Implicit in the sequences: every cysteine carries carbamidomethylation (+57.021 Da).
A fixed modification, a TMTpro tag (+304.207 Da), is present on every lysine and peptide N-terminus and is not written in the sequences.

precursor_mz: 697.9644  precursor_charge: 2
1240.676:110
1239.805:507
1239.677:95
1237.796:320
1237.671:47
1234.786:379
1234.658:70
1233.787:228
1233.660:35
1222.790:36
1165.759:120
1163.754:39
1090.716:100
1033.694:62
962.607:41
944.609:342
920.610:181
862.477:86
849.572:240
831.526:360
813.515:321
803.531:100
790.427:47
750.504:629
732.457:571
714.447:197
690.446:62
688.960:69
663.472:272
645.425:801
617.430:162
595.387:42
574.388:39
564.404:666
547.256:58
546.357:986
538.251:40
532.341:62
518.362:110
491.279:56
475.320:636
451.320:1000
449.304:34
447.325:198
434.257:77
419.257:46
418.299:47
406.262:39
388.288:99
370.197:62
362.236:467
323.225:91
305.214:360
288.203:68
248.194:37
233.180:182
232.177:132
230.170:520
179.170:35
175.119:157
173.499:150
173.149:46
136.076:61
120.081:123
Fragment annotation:
ion	m/z
y1	451.32
y2	564.40
y3	663.47
y4	750.50
y5	849.57
y6	920.61
y7	1033.69
b1	362.24
b2	475.32
b3	546.36
b4	645.43
b5	732.46
b6	831.53
b7	944.61
b5-H2O	714.45
b6-H2O	813.52
a2	447.33
a3	518.36
a4	617.43
a6	803.53
precursor-H2O 2+	688.96
intact tag	305.21
Assignment: GLAVSVLK
Reliability: confident, 99%
Mods: only the fixed ones
Chemical formula: C52[13C]14H117N11[15N]4O16
Calculated mass: 1393.9154 Da
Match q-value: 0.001
Precursor neutral mass: 1393.914 Da
Order not fixed by the main ion series: none

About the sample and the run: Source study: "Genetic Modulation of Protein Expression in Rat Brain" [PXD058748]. The sample material stems from Rattus norvegicus. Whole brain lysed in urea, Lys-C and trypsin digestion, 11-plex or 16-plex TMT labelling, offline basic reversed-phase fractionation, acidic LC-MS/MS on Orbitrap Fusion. The sample: material: whole brain. enzyme=trypsin. MS2 spectra: HCD, acquired on Orbitrap Fusion.